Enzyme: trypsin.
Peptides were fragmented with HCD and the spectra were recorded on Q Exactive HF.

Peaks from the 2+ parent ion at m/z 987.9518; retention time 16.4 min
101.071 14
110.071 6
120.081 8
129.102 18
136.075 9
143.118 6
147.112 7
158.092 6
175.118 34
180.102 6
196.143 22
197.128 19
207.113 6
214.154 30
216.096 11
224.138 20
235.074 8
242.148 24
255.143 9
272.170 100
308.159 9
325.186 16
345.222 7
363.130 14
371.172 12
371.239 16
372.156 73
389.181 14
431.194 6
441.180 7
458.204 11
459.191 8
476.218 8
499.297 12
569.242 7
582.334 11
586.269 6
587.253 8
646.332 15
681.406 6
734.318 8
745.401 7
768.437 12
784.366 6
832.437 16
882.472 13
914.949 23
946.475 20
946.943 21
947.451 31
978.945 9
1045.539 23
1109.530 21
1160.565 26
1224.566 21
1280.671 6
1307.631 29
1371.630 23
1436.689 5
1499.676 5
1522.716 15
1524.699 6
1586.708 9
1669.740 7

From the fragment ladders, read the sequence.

For the precursor at m/z 987.9518 in charge state 2+, the neutral mass is 1973.889 Da.

y ladder from the C-terminus, baseline water + proton = 19.018:
y1 175.118: +156.100 = R
y2 272.170: +97.052 = P
y3 371.239: +99.069 = V
y4 499.297: +128.058 = Q
y5 646.332: +147.035 = M(+15.99)
y6 745.401: +99.069 = V
y7 832.437: +87.036 = S
y8 946.475: +114.038 = N
y9 1109.530: +163.055 = Y
y10 1224.566: +115.036 = D
y11 1371.630: +147.064 = F
y12 1499.676: +128.046 = Q
y13 1586.708: +87.032 = S
Mass difference, last y ion to MH+: 388.19 = an open gap

From a start of one proton (1.007), the b ions read from the N-terminal end:
b2 242.148: +241.141 = possibly L/I + Q (order not shown)
b3 389.181: +147.033 = M(+15.99)
b4 476.218: +87.037 = S

These steps get as far as <gap 241.141>M(+15.99)SQFDYNSVM(+15.99)QVPR, leaving the gaps open.

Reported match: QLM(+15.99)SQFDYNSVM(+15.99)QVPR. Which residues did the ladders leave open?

241.141 = QL (calculated 241.143)
The peptide's calculated mass is 1973.898 Da.

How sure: almost certain, 99%
Fragment annotation: [(175.118, "y1 +R"), (272.170, "y2 +P"), (371.239, "y3 +V"), (499.297, "y4 +Q"), (646.332, "y5 +M(+15.99)"), (745.401, "y6 +V"), (832.437, "y7 +S"), (946.475, "y8 +N"), (1109.530, "y9 +Y"), (1224.566, "y10 +D"), (1371.630, "y11 +F"), (1499.676, "y12 +Q"), (1586.708, "y13 +S"), (242.148, "b2 +QL"), (389.181, "b3 +M(+15.99)"), (476.218, "b4 +S"), (158.092, "y1-17"), (255.143, "y2-17"), (582.334, "y5-64"), (681.406, "y6-64"), (768.437, "y7-64"), (882.472, "y8-64"), (1045.539, "y9-64"), (1160.565, "y10-64"), (1307.631, "y11-64"), (1522.716, "y13-64"), (224.138, "b2-18"), (325.186, "b3-64"), (371.172, "b3-18"), (372.156, "b3-17"), (458.204, "b4-18"), (459.191, "b4-17"), (586.269, "b5-18"), (587.253, "b5-17"), (734.318, "b6-17"), (101.071, "a1"), (214.154, "a2"), (978.945, "precursor-18^2"), (197.128, "internal VP"), (216.096, "internal SQ"), (235.074, "internal M(+15.99)S"), (363.130, "internal M(+15.99)SQ"), (120.081, "imm F"), (136.075, "imm Y")]